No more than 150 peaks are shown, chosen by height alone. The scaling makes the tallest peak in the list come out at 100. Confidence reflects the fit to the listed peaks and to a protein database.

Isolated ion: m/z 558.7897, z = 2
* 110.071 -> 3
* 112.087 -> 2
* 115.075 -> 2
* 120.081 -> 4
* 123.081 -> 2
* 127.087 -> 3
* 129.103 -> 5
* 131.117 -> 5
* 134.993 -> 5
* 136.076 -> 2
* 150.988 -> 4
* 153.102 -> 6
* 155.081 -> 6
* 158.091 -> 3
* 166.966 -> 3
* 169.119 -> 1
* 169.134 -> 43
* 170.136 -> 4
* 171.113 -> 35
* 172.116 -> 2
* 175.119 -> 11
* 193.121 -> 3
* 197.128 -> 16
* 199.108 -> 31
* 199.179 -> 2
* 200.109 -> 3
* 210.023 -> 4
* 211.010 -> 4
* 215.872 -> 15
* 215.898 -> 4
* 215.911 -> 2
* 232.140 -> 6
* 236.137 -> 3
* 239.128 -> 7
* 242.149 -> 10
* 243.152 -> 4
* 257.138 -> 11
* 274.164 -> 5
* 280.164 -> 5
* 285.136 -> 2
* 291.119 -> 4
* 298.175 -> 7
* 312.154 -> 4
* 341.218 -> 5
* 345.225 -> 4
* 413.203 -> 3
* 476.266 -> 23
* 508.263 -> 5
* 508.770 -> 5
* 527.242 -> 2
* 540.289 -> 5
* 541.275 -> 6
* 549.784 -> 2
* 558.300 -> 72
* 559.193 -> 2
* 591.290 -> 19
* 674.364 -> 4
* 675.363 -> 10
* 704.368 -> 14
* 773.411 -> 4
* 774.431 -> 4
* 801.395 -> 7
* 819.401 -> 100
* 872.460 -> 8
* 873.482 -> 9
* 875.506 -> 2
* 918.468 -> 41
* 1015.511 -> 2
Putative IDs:
- TPVS[+27.9949]LDMLGR: 90%
Calculated mass: 1115.5645 Da
Explained intensity: 60%
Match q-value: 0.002
Explained peaks: 819.401 = y7, 169.134 = internal PV-CO, 918.468 = y8, 171.113 = a2, 199.108 = b2, 476.266 = y4, 591.290 = y5, 197.128 = internal PV, 704.368 = y6, 175.119 = y1, 801.395 = y7-H2O, 298.175 = b3, 232.140 = y2, 508.263 = y9++, 280.164 = b3-H2O, 170.136 = internal PV-CO isotope, 312.154 = internal PVS[+27.9949], 345.225 = y3, 200.109 = b2 isotope, 158.091 = y1-NH3, 413.203 = b4, 1015.511 = y9, 549.784 = p-H2O++, 112.087 = imm(R-NH3), 172.116 = a2 isotope

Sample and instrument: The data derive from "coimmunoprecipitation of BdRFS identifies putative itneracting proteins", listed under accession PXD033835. Origin (species): Brachypodium distachyon. Cleaved with trypsin. Spectra from Q Exactive HF. Charge deconvolution was applied to those fragments whose charge was readable.